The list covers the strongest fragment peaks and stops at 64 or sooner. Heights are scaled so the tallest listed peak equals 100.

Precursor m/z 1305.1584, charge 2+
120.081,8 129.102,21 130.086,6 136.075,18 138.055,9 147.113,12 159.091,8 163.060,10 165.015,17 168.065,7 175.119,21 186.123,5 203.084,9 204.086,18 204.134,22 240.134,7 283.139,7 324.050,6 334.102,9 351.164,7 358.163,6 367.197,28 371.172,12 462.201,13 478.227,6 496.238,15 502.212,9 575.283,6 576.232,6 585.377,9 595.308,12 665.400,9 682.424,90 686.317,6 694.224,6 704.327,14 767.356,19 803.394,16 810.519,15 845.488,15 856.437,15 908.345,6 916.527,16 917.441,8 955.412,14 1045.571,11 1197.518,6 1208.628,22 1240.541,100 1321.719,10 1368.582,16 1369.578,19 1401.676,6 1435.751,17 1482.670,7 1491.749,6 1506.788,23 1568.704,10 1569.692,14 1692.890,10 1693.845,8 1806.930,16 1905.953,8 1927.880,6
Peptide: KSMDLEVNWANIYEAYPPTVIR
Confidence: 99%
PTMs: none
Error: +1.0 ppm
Share of listed intensity explained: 42%
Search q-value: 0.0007
Residues whose order the peaks leave open: K1-D4, P18-I21
Explained peaks: 175.119 -> y1; 585.377 -> y5; 682.424 -> y6; 845.488 -> y7; 916.527 -> y8; 1045.571 -> y9; 1208.628 -> y10; 1321.719 -> y11; 1435.751 -> y12; 1506.788 -> y13; 1692.890 -> y14; 1806.930 -> y15; 1905.953 -> y16; 462.201 -> b4; 575.283 -> b5; 704.327 -> b6; 803.394 -> b7; 917.441 -> b8; 1401.676 -> b12; 1927.880 -> b16; 665.400 -> y6-17; 686.317 -> b6-18; 358.163 -> internal-DLE; 136.075 -> imm(Y); 159.091 -> imm(W)

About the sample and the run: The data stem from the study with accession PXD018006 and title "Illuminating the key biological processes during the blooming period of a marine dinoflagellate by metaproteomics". The biological material was derived from Prorocentrum donghaiense. Proteins were proteolysed with trypsin. The mass spectrometer used was Q Exactive HF, with HCD as the fragmentation method.